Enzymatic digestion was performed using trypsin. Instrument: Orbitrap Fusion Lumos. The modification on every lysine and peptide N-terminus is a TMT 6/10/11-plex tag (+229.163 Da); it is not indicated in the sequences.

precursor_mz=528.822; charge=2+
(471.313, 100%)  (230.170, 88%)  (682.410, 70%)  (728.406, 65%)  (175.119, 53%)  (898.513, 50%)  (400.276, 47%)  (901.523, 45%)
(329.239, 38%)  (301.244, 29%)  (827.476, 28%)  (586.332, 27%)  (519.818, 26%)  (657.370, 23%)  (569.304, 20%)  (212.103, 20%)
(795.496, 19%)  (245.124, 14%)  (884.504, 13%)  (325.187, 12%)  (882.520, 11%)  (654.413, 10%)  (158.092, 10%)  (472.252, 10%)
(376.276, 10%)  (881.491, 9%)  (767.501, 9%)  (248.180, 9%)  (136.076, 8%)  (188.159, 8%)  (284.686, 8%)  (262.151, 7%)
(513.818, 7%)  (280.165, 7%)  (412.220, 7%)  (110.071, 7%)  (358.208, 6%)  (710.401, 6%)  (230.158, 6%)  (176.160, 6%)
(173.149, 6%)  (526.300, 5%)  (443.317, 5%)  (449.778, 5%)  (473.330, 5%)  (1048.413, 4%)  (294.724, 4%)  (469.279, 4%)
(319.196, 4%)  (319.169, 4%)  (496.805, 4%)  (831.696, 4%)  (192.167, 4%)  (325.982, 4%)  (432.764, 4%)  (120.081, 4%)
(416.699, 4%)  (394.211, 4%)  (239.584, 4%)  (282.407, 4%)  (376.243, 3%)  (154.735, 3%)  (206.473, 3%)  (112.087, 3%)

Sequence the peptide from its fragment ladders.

The precursor at m/z 528.822 with charge 2+ has a neutral mass of 1055.629 Da.

y series, read from the C-terminus, starting from water plus a proton (19.018):
y1 175.119: +156.101 = R
y2 262.151: +87.032 = S
y? 586.332: +324.181 = a gap (residues unknown)
y? 657.370: +71.038 = A
y? 728.406: +71.036 = A
The last y ion falls 328.23 short of MH+, which corresponds to V with the terminal +229.16

b ions read from the N-terminal end; the starting point is a proton (1.007):
b1 329.239: +328.232 = V with the terminal +229.16
b2 400.276: +71.037 = A
b3 471.313: +71.037 = A
b5 682.410: +211.097 = a gap (could be N + P, in either order)
b6 795.496: +113.086 = L/I
b7 882.520: +87.024 = S
Delta mass, final b ion to full peptide (MH+ minus water): 156.11 = R

Reading, N- to C-terminus: VAA(211.097 Da)LSR (unresolved stretches are given as masses). Mass does not tell L from I, so L stands for either.

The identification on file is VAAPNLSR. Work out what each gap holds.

211.097 Da is PN, whose residues add up to 211.096.
Total: 1055.629 Da calculated, 1055.629 Da from the precursor.

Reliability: 99%
Matched peaks: [(112.087, "R-NH3 immonium"), (158.092, "y1-NH3"), (175.119, "y1"), (212.103, "int PN"), (230.170, "cleaved tag"), (245.124, "y2-NH3"), (262.151, "y2"), (301.244, "a1"), (325.187, "int PNL"), (329.239, "b1"), (358.208, "y3-NH3"), (400.276, "b2"), (412.220, "int PNLS"), (443.317, "a3"), (471.313, "b3"), (472.252, "y4-NH3"), (519.818, "parent-H2O++"), (569.304, "y5-NH3"), (586.332, "y5"), (654.413, "a5"), (657.370, "y6"), (682.410, "b5"), (710.401, "y7-H2O"), (728.406, "y7"), (767.501, "a6"), (795.496, "b6"), (882.520, "b7")]